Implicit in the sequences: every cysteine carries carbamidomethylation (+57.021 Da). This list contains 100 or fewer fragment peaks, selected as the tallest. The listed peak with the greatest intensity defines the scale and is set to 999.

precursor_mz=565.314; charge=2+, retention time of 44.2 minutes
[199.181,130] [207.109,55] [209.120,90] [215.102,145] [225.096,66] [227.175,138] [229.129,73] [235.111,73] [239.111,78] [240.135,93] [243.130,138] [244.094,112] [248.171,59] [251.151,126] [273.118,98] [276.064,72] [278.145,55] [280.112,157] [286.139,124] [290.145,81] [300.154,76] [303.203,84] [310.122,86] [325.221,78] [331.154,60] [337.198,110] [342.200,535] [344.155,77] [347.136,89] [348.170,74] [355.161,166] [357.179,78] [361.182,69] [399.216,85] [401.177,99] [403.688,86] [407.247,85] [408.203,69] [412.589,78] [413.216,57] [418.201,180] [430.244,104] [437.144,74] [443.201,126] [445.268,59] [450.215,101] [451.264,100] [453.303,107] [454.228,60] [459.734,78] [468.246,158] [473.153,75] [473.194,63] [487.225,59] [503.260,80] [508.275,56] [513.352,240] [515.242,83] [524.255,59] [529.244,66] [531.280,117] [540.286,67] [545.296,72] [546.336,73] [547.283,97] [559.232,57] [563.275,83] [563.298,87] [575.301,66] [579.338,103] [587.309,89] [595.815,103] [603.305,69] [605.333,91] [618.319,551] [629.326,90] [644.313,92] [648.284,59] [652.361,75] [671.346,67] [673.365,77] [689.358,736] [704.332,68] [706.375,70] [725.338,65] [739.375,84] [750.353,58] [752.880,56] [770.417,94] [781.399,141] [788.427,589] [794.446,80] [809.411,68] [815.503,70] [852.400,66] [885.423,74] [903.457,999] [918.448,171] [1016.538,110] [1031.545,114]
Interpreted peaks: 290.145 is y2; 361.182 is y3; 418.201 is y4; 531.280 is y5; 618.319 is y6; 689.358 is y7; 788.427 is y8; 903.457 is y9; 1016.538 is y10; 227.175 is b2; 342.200 is b3; 273.118 is y2-NH3; 344.155 is y3-NH3; 401.177 is y4-NH3; 671.346 is y7-H2O; 770.417 is y8-H2O; 199.181 is a2; 244.094 is GAD internal; 286.139 is DVA internal; 357.179 is IGAD internal
Putative IDs: {"LLDVASIGADR": "99%"}
Calculated mass: 1128.6139 Da | Share of listed intensity explained: 42% | Bonds covered: 9 of 10 | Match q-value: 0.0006 | Precursor neutral mass: 1128.613 Da | Termini: one end was not made by the enzyme

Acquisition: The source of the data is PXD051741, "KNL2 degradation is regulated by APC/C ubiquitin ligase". Species sampled: Arabidopsis thaliana. Digestion of the proteins employed trypsin. Acquired on maXis.